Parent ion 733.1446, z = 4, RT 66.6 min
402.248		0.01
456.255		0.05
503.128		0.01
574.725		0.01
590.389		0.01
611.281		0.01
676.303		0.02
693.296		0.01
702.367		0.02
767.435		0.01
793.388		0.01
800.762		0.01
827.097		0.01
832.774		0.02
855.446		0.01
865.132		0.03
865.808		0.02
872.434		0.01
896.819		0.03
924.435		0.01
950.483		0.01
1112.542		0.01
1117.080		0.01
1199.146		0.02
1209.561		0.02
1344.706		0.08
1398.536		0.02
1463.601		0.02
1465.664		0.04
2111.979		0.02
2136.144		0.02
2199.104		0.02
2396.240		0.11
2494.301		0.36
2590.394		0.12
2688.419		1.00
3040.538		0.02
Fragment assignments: y4 456.255 | y26^3 896.819 | y23^2 1199.146 | y26^2 1344.706 | y24 2494.301 | y26 2688.419
Peptide: GLAPPPPTSASPSLLSNRPPPPARDPPSR
Reliability: possible
Could also be: nothing close

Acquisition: The sample derives from Homo sapiens. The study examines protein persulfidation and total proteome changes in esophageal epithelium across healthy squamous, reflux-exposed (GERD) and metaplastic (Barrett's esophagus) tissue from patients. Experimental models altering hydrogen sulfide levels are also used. The proteins had been digested by trypsin. Spectra were acquired on timsTOF Pro 2.